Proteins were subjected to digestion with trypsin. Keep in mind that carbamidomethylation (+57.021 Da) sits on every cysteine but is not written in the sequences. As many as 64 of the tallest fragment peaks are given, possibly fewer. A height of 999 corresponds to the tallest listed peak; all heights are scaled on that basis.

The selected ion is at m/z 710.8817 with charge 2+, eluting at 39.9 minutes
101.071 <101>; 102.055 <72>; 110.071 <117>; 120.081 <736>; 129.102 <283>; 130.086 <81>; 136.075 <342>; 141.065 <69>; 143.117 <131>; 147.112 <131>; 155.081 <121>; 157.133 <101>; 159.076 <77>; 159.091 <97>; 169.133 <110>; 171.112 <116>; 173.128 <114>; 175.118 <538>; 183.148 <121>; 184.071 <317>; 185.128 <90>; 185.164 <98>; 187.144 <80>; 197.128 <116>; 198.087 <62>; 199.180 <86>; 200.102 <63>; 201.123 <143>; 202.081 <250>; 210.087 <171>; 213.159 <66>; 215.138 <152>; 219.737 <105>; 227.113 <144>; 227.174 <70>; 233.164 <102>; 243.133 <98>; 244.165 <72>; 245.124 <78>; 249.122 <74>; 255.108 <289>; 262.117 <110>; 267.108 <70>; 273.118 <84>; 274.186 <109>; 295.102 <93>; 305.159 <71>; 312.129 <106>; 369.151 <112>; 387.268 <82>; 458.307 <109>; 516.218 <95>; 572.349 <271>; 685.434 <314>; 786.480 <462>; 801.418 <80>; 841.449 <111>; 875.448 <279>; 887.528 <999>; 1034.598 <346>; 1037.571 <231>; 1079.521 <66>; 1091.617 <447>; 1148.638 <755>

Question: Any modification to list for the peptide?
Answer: No, there is none to report.

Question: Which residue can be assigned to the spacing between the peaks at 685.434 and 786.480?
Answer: The spacing of 101.046 matches threonine (T), whose residue mass is 101.048.

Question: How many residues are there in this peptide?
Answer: 15 residues.

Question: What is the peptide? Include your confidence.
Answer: GGSAGGFTTLNALVR
Assignment confidence: 0.99

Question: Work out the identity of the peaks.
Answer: y1 at 175.118, y2 at 274.186, y3 at 387.268, y4 at 458.307, y5 at 572.349, y6 at 685.434, y7 at 786.480, y8 at 887.528, y9 at 1034.598, y10 at 1091.617, y11 at 1148.638, b3 at 202.081, b4 at 273.118, b3-H2O at 184.071, b4-H2O at 255.108, b5-H2O at 312.129, b6-H2O at 369.151, b7-H2O at 516.218, a4 at 245.124, internal SA-H2O at 141.065, internal AL-CO at 157.133, internal SA at 159.076, internal AL at 185.128, internal LV-CO at 185.164, internal TL-CO at 187.144, internal TL-H2O at 197.128, internal LV at 213.159, internal TL at 215.138, internal FT at 249.122, internal GGF at 262.117, imm(F) at 120.081

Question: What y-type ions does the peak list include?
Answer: y1, y2, y3, y4, y5, y6, y7, y8, y9, y10 and y11.

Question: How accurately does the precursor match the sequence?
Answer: Theory gives m/z 710.8808; the error is then +1.3 ppm.